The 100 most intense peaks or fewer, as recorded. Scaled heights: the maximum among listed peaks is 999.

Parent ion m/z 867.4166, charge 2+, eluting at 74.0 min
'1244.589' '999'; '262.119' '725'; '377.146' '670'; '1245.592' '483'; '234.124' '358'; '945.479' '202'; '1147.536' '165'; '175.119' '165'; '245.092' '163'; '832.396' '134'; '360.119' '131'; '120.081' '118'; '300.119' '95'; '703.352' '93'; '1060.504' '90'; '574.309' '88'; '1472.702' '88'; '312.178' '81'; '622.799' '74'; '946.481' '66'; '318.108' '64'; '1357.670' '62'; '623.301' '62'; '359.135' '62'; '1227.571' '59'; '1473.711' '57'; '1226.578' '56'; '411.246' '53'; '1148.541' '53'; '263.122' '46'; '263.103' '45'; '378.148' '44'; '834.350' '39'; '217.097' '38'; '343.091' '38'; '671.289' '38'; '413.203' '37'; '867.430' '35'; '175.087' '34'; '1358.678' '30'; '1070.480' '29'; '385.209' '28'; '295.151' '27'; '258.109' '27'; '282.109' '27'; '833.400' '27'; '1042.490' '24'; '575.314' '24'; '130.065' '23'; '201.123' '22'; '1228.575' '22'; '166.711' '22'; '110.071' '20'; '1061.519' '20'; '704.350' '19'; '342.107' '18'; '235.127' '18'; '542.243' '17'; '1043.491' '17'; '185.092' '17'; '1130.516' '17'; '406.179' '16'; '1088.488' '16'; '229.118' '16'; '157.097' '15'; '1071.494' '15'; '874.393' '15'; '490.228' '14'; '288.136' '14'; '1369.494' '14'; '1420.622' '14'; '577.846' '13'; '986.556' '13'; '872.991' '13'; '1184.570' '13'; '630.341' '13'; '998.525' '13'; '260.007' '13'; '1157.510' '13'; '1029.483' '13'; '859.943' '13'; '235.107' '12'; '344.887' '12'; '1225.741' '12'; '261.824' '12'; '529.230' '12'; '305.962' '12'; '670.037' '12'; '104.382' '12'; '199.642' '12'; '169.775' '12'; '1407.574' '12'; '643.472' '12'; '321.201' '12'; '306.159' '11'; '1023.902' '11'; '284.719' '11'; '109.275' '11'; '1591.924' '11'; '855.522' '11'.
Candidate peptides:
#1 NFDLPSDIEEYVHR [0.99]
Molecular formula: C77H112N20O26 | Theoretical neutral mass: 1732.8057 Da | Intensity explained: 88% | Measured neutral mass: 1732.819 Da | Residues the ladder does not order: N1-F2
Peak identities: 1244.589: y10; 262.119: b2; 377.146: b3; 1245.592: y10 isotope; 234.124: a2; 945.479: y7; 1147.536: y9; 175.119: y1; 245.092: b2-NH3; 832.396: y6; 360.119: b3-NH3; 120.081: imm(F); 300.119: int. PSD; 703.352: y5; 1060.504: y8; 574.309: y4; 1472.702: y12; 312.178: y2; 622.799: y10++; 946.481: y7 isotope; 1357.670: y11; 623.301: y10++ isotope; 359.135: b3-H2O; 1227.571: y10-NH3; 1473.711: y12 isotope; 1226.578: y10-H2O; 411.246: y3; 1148.541: y9 isotope; 263.122: b2 isotope; 263.103: int. FD; 378.148: b3 isotope; 671.289: int. PSDIEE; 413.203: int. DLPS; 1358.678: y11 isotope; 295.151: y2-NH3; 282.109: int. PSD-H2O; 833.400: y6 isotope; 1042.490: y8-H2O; 575.314: y4 isotope; 201.123: int. DL-CO; 1228.575: y10-NH3 isotope; 110.071: imm(H); 704.350: y5 isotope; 235.127: a2 isotope; 542.243: int. PSDIE; 1043.491: y8-H2O isotope; 185.092: int. PS; 1130.516: y9-NH3; 229.118: int. DL; 157.097: int. PS-CO; 490.228: b4; 235.107: int. FD-CO

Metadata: The sample was taken from Homo sapiens. Recorded for this sample: clinical group: histologically normal; time: adult; material: lung; extract: basic reversed-phase peptide fractionation; method: basic reversed-phase fractionation, LTQ Orbitrap Velos; fraction: 06. Fragmentation by HCD.